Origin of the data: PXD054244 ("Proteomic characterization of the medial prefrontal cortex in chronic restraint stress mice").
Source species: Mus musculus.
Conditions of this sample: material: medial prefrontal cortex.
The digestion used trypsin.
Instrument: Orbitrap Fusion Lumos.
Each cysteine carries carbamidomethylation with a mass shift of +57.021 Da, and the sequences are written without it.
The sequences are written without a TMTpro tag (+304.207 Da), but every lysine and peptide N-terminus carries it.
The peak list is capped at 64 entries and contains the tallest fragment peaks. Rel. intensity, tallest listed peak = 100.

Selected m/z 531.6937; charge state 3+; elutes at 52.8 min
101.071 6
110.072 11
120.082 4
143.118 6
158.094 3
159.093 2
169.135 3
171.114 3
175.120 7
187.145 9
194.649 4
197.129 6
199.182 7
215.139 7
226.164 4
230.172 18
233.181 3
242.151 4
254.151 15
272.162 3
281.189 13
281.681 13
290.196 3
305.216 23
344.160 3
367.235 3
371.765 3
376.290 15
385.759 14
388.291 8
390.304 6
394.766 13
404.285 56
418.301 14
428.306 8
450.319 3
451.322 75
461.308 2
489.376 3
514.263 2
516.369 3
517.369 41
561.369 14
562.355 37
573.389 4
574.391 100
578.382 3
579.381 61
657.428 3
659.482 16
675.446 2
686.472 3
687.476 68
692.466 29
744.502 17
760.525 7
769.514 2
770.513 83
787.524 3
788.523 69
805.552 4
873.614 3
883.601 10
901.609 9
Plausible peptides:
* VLGLTLLQK: almost certain
Modified residues: only the fixed ones
Theoretical neutral mass: 1592.0522 Da
Bonds covered: 8 of 8
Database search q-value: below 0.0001
Species: Mus musculus
Measured neutral mass: 1592.059 Da
Explained peaks: {"101.07": "immonium Q", "143.12": "int LG-CO", "171.11": "int LG", "187.15": "int LT-CO", "197.13": "int LT-H2O", "215.14": "int LT", "226.16": "y1++", "242.15": "int LQ", "254.15": "int GLT-H2O", "272.16": "int GLT", "281.68": "y2-NH3++", "290.20": "y2++", "305.22": "tag ion", "376.29": "a1+", "394.77": "y4-NH3++", "404.29": "b1+", "451.32": "y1+", "489.38": "a2+", "517.37": "b2+", "561.37": "y2-H2O+", "562.36": "y2-NH3+", "574.39": "b3+", "579.38": "y2+", "659.48": "a4+", "675.45": "y3-NH3+", "687.48": "b4+", "692.47": "y3+", "760.53": "a5+", "770.51": "b5-H2O+", "788.52": "b5+", "805.55": "y4+", "873.61": "a6+", "883.60": "b6-H2O+", "901.61": "b6+"}